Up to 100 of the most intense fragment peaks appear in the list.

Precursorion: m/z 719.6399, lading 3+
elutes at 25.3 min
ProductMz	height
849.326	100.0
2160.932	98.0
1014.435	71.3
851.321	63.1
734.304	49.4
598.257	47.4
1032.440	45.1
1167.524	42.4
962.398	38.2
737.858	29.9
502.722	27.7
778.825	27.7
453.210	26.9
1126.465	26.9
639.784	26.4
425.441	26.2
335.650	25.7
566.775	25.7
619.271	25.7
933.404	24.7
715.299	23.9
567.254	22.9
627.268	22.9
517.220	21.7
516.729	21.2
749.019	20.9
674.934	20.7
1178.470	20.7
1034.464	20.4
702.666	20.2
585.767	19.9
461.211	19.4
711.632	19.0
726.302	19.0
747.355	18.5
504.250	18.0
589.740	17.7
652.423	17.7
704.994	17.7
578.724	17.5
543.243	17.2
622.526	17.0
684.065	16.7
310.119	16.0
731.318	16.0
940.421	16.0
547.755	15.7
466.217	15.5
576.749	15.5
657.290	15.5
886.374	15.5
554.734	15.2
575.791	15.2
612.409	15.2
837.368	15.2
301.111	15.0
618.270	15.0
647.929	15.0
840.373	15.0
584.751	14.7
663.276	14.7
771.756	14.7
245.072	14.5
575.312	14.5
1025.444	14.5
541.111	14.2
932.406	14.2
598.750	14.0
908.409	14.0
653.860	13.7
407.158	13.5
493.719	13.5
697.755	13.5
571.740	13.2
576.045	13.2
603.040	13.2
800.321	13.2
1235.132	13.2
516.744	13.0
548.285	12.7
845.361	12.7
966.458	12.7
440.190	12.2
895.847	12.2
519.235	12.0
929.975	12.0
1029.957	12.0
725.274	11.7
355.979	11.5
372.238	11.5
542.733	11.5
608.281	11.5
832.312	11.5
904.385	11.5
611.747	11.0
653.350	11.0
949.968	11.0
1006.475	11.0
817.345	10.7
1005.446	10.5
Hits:
1) TGN(+0.98)GHVYSSQYIDDDEAER (prob. 90%)
Modifications: deamidation on N3
Calculated monoisotopic mass: 2155.8930 Da
Explained intensity: 30%
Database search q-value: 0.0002
Source protein: Tryptophan halogenase superfamily protein (CCNA_01831, A0A0H3C7I5)
Position in protein: 278-296
Organism: Caulobacter vibrioides
Observed mass: 2155.898 Da
Marked peaks: 504.250 y4 | 619.271 y5 | 734.304 y6 | 849.326 y7 | 962.398 y8 | 627.268 y10^2 | 845.361 y14^2 | 567.254 b6 | 817.345 b8 | 904.385 b9 | 1032.440 b10 | 516.729 b10^2 | 598.257 b11^2 | 554.734 y9-17^2 | 618.270 y10-18^2 | 933.404 y16-18^2 | 800.321 b8-17 | 886.374 b9-18 | 1014.435 b10-18 | 1178.470 b11-17 | 589.740 b11-17^2

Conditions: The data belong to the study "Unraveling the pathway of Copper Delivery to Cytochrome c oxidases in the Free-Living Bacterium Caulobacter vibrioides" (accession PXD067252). Organism of origin: Caulobacter vibrioides NA1000. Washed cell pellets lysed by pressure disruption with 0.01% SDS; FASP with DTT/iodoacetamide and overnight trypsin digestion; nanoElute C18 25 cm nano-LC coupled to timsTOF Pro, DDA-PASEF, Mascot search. Experimental condition: strain: NA1000; material: whole cells. Protease: trypsin. The instrument in this experiment was timsTOF Pro.